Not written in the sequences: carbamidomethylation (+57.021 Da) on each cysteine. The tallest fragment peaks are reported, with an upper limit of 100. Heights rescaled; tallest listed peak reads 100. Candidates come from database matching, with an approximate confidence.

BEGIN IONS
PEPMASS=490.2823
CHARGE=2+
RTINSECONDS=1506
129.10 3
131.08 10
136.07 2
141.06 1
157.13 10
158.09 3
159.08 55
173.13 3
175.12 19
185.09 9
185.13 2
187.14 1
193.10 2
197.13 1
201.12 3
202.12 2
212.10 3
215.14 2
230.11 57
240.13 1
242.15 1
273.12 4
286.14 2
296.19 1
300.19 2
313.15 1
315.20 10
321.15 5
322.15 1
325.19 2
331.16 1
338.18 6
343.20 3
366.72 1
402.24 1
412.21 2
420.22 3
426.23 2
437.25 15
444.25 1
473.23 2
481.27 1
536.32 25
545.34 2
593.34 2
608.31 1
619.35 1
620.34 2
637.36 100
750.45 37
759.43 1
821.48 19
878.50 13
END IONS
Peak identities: 131.08 = a2 | 136.07 = imm Y | 141.06 = b2-H2O | 157.13 = internal AI-CO | 158.09 = y1-NH3 | 159.08 = b2 | 173.13 = internal TV-CO | 175.12 = y1 | 185.13 = internal AI | 187.14 = internal IT-CO | 197.13 = internal IT-H2O | 201.12 = internal TV | 202.12 = a3 | 212.10 = b3-H2O | 215.14 = internal IT | 230.11 = b3 | 242.15 = internal GAI | 300.19 = internal TVV | 315.20 = a4 | 321.15 = y2-NH3 | 325.19 = b4-H2O | 338.18 = y2 | 343.20 = b4 | 366.72 = y6-H2O²⁺ | 402.24 = y7-H2O²⁺ | 420.22 = y3-NH3 | 426.23 = b5-H2O | 437.25 = y3 | 481.27 = precursor-H2O²⁺ | 536.32 = y4 | 619.35 = y5-H2O | 620.34 = y5-NH3 | 637.36 = y5 | 750.45 = y6 | 821.48 = y7 | 878.50 = y8
Match: TGAITVVYR
Probability correct: 0.99
Alternative assignments: n/a
Modified residues: none | Calculated monoisotopic mass: 978.5498 Da | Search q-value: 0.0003

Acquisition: For digestion, trypsin was used. Instrument: Orbitrap Exploris 480, HCD.